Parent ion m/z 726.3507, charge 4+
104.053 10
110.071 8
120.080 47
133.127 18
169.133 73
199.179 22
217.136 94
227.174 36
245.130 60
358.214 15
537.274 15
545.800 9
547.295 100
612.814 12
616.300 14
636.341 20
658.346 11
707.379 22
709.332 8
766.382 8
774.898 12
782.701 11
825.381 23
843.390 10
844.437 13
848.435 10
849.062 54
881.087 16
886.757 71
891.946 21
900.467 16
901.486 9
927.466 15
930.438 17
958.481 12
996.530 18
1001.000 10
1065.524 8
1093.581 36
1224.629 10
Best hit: LMLAQDEERQASLADC[+57.0215]LNHAVGFASR
Probability: 99%
Alternatives: none found
PTMs: carbamidomethylation on C16; Molecular formula: C121H196N38O41S2; Error: -4.3 ppm; Backbone bonds with an ion: 13 of 25; From protein: Exportin-T (XPOT, O43592); Position in protein: 635-660; Species: Homo sapiens
Assignments:
104.053 10 immonium M
110.071 8 immonium H
120.080 47 immonium F
133.127 18 unknown
169.133 73 unknown
199.179 22 unknown
217.136 94 a2
227.174 36 unknown
245.130 60 b2
358.214 15 b3
537.274 15 y5
545.800 9 unknown
547.295 100 unknown
612.814 12 unknown
616.300 14 y11(2+)
636.341 20 y6
658.346 11 unknown
707.379 22 y7
709.332 8 y13(2+)
766.382 8 unknown
774.898 12 unknown
782.701 11 y21(3+)
825.381 23 y22(3+)
843.390 10 unknown
844.437 13 y8
848.435 10 unknown
849.062 54 y23(3+)
881.087 16 b24(3+)
886.757 71 y24(3+)
891.946 21 unknown
900.467 16 unknown
901.486 9 unknown
927.466 15 unknown
930.438 17 y25(3+)
958.481 12 y9
996.530 18 unknown
1001.000 10 unknown
1065.524 8 unknown
1093.581 36 unknown
1224.629 10 unknown

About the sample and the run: Taxonomy: Homo sapiens. Sample details: extract: whole proteome; method: triplex SILAC (light/medium/heavy), basic reversed-phase fractionation, Q Exactive; silac mix: light lenalidomide 1 uM, medium lenalidomide 10 uM, heavy DMSO; fraction: 21. Proteins were proteolysed with trypsin. Note that fragmentation was by HCD.